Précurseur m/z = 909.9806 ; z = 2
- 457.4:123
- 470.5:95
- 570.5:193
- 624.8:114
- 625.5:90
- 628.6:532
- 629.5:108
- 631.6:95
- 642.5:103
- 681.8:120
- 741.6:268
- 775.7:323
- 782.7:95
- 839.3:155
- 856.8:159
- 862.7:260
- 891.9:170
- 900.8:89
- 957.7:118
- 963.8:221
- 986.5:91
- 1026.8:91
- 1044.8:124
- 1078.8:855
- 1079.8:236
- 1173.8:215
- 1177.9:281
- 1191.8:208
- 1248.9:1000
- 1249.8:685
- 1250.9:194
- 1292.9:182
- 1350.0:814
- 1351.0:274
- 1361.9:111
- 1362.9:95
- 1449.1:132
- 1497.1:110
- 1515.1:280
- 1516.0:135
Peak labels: 628.6 is y6 | 775.7 is y7 +F | 862.7 is y8 +S | 963.8 is y9 +T | 1078.8 is y10 +D | 1177.9 is y11 +V | 1292.9 is y12 +D | 1350.0 is y13 +G | 1449.1 is y14 +V | 782.7 is y15^2 +D | 839.3 is y16^2 +I | 470.5 is b5 | 642.5 is b7 +GD | 741.6 is b8 +V | 856.8 is b9 +D | 957.7 is b10 +T | 1044.8 is b11 +S | 1191.8 is b12 +F | 1515.1 is b15 +PLI | 625.5 is b7-NH3 | 1173.8 is b12-H2O | 1497.1 is b15-H2O | 629.5 is y6 isotope | 1079.8 is y10 isotope | 1351.0 is y13 isotope | 1516.0 is b15 isotope
Proposed sequence: AAIDVGDVDTSFPLISAK
Confidence in the match: very high, 99%
Elemental formula: C81H131N19O28 | Monoisotopic mass: 1817.9411 Da | Precursor error: +3.1 ppm | Share of listed intensity explained: 67%

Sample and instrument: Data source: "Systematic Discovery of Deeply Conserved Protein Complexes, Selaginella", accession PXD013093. Taxon: Selaginella moellendorffii. Conditions of this sample: run type: fraction series; material: green tissue; extract: native protein extract, size exclusion chromatography; fraction: SEC fraction 04. The proteins underwent trypsin digestion. The instrument was Orbitrap Fusion Lumos. The fragment scans are low resolution (about ±0.5 m/z).